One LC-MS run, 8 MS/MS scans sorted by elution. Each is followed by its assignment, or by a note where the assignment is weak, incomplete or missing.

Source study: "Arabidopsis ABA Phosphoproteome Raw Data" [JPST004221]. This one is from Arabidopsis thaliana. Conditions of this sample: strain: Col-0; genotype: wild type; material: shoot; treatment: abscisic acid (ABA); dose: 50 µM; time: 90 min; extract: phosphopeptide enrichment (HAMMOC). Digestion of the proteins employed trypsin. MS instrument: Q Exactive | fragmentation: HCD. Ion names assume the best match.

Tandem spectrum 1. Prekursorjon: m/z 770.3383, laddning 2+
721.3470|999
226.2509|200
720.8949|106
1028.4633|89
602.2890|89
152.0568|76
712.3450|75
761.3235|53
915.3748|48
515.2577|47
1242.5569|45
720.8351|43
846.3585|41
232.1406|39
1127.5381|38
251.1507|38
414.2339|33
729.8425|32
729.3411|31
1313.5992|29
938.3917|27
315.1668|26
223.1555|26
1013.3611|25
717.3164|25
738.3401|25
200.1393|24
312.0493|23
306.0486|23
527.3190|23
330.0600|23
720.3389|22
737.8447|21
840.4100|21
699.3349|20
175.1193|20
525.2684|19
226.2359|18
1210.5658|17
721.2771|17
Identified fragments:
721.3470	precursor-H3PO4 2+
1028.4633	y10-H3PO4
602.2890	y6
915.3748	y9-H3PO4
515.2577	y5
1242.5569	y12-H3PO4
846.3585	y8
232.1406	y2
1127.5381	y11-H3PO4
414.2339	b4
1313.5992	y13-H3PO4
938.3917	b8
315.1668	b3
1013.3611	y9
717.3164	y7
200.1393	b2
527.3190	b5
840.4100	b8-H3PO4
175.1193	y1
1210.5658	b12-H3PO4
Possible identities:
#1 KADVLS[Phospho]EDSPGEGR (confidence 0.99)
Explained intensity: 66%; Order not shown by the fragments: K1-A2, P10-E12

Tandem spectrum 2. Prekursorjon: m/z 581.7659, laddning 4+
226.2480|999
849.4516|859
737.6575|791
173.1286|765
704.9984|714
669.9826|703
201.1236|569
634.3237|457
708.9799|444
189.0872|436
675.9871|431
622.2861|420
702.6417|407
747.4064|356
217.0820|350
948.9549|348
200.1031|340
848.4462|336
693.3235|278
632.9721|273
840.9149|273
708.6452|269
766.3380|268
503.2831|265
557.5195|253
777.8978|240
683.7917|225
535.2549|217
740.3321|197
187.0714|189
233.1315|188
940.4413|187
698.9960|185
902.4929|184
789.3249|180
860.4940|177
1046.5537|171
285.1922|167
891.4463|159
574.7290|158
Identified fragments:
737.6575	y19 3+
173.1286	a2
201.1236	b2
634.3237	y5
708.9799	y18 3+ iso1
747.4064	y6
948.9549	y17-H3PO4 2+
840.9149	y15-H3PO4 2+
708.6452	y18 3+
503.2831	y4
777.8978	y13 2+
683.7917	b13-H3PO4 2+
740.3321	b14-H3PO4 2+
789.3249	b14 2+
860.4940	y7
1046.5537	y9
891.4463	y16-H3PO4 2+
Possible identities:
#1 LSEDTGS[Phospho]PHHHADILMVQEK (confidence 0.95)
Explained intensity: 41%; Order not shown by the fragments: E3-S7, P8-H11, A12-D13, V17-K20

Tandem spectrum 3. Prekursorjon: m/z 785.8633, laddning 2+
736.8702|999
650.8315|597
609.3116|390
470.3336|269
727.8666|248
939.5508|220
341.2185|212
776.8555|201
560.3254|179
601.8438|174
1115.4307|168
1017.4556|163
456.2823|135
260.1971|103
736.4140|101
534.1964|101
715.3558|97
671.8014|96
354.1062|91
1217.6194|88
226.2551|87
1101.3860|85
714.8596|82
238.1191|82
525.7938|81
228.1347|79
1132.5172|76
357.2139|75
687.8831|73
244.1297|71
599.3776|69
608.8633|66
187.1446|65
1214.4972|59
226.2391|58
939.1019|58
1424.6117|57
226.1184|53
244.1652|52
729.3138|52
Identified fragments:
736.8702	precursor-H3PO4 2+
650.8315	y11-H3PO4 2+
609.3116	y10 2+
470.3336	y4
939.5508	y8
776.8555	precursor-H2O 2+
560.3254	y10-H3PO4 2+
260.1971	y2
534.1964	b5-H3PO4
354.1062	b3
1217.6194	y10
1101.3860	b9
244.1297	internal DK
599.3776	y5
1424.6117	b12
Possible identities:
#1 ATT[Phospho]PT[Phospho]PDKEPLLK (confidence 0.98)
Explained intensity: 59%; Order not shown by the fragments: A1-T3, P4-T5, P6-K8, P10-L11

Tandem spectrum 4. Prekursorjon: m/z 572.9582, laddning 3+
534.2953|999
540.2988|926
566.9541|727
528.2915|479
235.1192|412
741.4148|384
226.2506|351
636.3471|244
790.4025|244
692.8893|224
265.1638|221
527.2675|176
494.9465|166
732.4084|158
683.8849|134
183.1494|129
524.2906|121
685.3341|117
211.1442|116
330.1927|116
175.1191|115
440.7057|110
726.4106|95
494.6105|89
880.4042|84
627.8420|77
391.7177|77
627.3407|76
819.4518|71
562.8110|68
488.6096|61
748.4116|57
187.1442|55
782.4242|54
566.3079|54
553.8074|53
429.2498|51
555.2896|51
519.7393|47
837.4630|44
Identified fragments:
540.2988	precursor-H3PO4 3+
566.9541	precursor-H2O 3+
235.1192	b2
741.4148	y14-H3PO4 2+
636.3471	y12-H3PO4 2+
790.4025	y14 2+
692.8893	y13-H3PO4 2+
265.1638	y4 2+
527.2675	y14 3+
183.1494	internal PL-CO
685.3341	y12 2+
211.1442	internal PL
330.1927	b3-H2O
175.1191	y1
440.7057	y7 2+
880.4042	y7
391.7177	y7-H3PO4 2+
819.4518	b8-H2O
562.8110	y11-H3PO4 2+
748.4116	b7-H2O
782.4242	y7-H3PO4
566.3079	b5
429.2498	internal PLFA
519.7393	y9 2+
837.4630	b8
Possible identities:
#1 HPLFAISAPSS[Phospho]PTRR (confidence 0.75)
#2 HPLFAISAPS[Phospho]SPTRR (confidence 0.20)

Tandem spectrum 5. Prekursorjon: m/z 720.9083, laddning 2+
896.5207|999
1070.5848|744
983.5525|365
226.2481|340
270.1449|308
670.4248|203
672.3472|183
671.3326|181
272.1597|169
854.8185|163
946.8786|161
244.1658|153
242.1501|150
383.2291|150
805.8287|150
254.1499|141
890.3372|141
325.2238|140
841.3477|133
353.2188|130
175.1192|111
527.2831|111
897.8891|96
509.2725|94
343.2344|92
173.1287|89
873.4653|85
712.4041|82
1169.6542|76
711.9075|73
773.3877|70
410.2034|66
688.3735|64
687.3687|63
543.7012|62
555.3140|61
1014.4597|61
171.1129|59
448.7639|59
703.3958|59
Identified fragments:
896.5207	y8
1070.5848	y10
983.5525	y9
670.4248	y6
272.1597	b3
244.1658	a3
254.1499	b3-H2O
353.2188	b4-H2O
175.1192	y1
527.2831	b6-H2O
712.4041	precursor-H2O 2+ iso1
1169.6542	y11
711.9075	precursor-H2O 2+
171.1129	b2
448.7639	y8 2+
Possible identities:
#1 LGTVSSPEPISVVR (confidence 0.99)
Explained intensity: 52%; Order not shown by the fragments: L1-G2, P7-E8, P9-V13

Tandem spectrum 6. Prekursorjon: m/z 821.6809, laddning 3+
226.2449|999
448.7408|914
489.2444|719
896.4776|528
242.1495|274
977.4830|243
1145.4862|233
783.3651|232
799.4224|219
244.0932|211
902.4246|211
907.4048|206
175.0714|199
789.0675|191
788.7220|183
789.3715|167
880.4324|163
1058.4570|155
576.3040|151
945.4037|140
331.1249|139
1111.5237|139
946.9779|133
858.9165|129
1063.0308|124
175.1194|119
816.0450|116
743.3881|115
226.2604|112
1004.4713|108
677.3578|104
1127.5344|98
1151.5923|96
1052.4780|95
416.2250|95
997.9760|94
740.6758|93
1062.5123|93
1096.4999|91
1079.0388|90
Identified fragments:
448.7408	y7 2+
896.4776	y7
799.4224	y6
244.0932	b3-H2O
907.4048	y16 2+
175.0714	b2
576.3040	y10 2+
331.1249	b4-H2O
175.1194	y1
1151.5923	y10
1052.4780	y20-H3PO4 2+
Possible identities:
#1 SSSSGDEGGFSFS[Phospho]PGTPPIYNHR (confidence 0.80)
#2 SSSSGDEGGFS[Phospho]FSPGTPPIYNHR (confidence 0.10)

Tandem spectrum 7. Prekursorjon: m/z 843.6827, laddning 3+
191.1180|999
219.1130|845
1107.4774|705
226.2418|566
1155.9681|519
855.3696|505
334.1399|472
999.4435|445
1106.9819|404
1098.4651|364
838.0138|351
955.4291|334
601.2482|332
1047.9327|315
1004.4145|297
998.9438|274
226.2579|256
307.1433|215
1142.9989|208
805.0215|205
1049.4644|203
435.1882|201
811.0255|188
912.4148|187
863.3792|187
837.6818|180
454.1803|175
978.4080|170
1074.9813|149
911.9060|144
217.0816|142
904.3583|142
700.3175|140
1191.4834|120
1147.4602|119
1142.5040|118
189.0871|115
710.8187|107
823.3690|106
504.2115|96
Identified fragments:
191.1180	a2
219.1130	b2
1107.4774	y19-H3PO4 2+ iso1
1155.9681	y19 2+
855.3696	y14-H3PO4 2+
334.1399	b3
999.4435	y17-H3PO4 2+ iso1
1106.9819	y19-H3PO4 2+
1098.4651	y18 2+
838.0138	precursor-NH3 3+
955.4291	y16-H3PO4 2+
601.2482	y4
1047.9327	y17 2+
1004.4145	y16 2+
998.9438	y17-H3PO4 2+
307.1433	y2
1142.9989	y20-H3PO4 2+ iso1
1049.4644	y18-H3PO4 2+
435.1882	b4
811.0255	precursor-H3PO4 3+
912.4148	y15-H3PO4 2+ iso1
863.3792	y6
837.6818	precursor-H2O 3+
454.1803	y3
978.4080	y7
911.9060	y15-H3PO4 2+
217.0816	internal DT
904.3583	y14 2+
700.3175	y5
1191.4834	y20 2+
1147.4602	y19-NH3 2+
1142.5040	y20-H3PO4 2+
189.0871	internal TS
710.8187	y11 2+
504.2115	b5-H2O
Possible identities:
#1 FADTSSLGS[Phospho]YANKEDYVFM[Oxidation]C[Carbamidomethyl]K (confidence 0.99)
Explained intensity: 89%; Order not shown by the fragments: S6-L7, G8-Y10, A11-E14, C20-K21

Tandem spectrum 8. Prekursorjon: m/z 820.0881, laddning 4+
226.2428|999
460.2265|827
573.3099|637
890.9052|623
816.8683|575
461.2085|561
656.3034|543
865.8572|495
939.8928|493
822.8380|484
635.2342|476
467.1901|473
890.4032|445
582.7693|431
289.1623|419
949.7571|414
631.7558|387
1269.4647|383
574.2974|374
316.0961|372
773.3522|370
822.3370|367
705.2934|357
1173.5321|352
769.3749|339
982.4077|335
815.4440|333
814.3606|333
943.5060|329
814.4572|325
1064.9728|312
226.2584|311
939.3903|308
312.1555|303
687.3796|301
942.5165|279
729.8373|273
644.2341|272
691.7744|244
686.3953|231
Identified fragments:
890.9052	y17-H3PO4 2+ iso1
816.8683	y16-H3PO4 2+
656.3034	y13-H3PO4 2+
865.8572	y16 2+
939.8928	y17 2+ iso1
822.8380	y15 2+ iso1
635.2342	b14-H2O 2+
890.4032	y17-H3PO4 2+
582.7693	y12-H3PO4 2+
631.7558	y12 2+
1269.4647	b14-H2O
316.0961	b3-H2O
773.3522	y15-H3PO4 2+
822.3370	y15 2+
705.2934	y13 2+
769.3749	y7-H3PO4
939.3903	y17 2+
729.8373	y14-H3PO4 2+
644.2341	b14 2+
691.7744	b15-H2O 2+
Possible identities:
#1 EGM[Oxidation]GGGGGGHDPFDIFSSFFGSGGHPFGS[Phospho]HSR (confidence 0.50)
#2 EGM[Oxidation]GGGGGGHDPFDIFSSFFGSGGHPFGSHS[Phospho]R (confidence 0.35)